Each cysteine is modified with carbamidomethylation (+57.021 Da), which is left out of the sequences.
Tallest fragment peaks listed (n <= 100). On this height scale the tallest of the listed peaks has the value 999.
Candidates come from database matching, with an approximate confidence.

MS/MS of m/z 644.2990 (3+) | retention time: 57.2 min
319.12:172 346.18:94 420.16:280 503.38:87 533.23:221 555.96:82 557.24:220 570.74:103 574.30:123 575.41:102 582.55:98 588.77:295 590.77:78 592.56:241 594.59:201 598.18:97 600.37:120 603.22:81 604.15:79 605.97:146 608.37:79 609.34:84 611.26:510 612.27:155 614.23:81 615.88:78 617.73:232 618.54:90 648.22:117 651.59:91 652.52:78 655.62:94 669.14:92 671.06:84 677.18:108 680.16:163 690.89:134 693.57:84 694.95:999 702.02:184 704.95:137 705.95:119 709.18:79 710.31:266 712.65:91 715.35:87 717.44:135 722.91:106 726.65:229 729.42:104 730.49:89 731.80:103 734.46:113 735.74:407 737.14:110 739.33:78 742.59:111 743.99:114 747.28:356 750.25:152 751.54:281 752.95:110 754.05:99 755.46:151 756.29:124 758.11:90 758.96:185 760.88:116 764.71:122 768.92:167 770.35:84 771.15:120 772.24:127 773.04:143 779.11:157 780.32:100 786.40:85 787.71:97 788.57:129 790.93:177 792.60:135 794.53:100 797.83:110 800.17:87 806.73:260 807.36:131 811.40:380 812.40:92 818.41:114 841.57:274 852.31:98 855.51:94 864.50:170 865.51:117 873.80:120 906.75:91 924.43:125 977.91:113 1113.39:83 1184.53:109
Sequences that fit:
1) NAFDYSGGTEAAVDLTSGR	99%
Modifications: none
Monoisotopic mass: 1929.8704 Da
Precursor error: +2.4 ppm
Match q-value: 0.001
Protein's organism: Mus musculus
Stretches of unproven order: N1-D4, S6-G7, G8-A11, S17-R19
Fragment ions: y3 at 319.12 | y4 at 420.16 | y5 at 533.23 | b11^2 at 557.24 | y12^2 at 588.77 | y13-H2O^2 at 608.37 | b5 at 611.26 | b5 M+1 at 612.27 | y6 at 648.22 | y15^2 at 742.59 | y7 at 747.28 | y8 at 818.41 | b11 at 1113.39

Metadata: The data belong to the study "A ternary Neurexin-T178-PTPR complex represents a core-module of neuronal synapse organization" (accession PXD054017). Organisms in this study: Mus musculus and Rattus norvegicus. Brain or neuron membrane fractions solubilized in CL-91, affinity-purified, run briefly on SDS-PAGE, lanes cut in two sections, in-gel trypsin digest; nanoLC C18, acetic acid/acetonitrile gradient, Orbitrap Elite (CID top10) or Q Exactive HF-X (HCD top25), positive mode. Conditions of this sample: material: brain membrane fraction; treatment: affinity purification with anti-NXPH1; method: Orbitrap Elite, CID top10. Digested with trypsin. Fragmentation mode: CID. Fragment masses are of low resolution, good to about 0.5 m/z.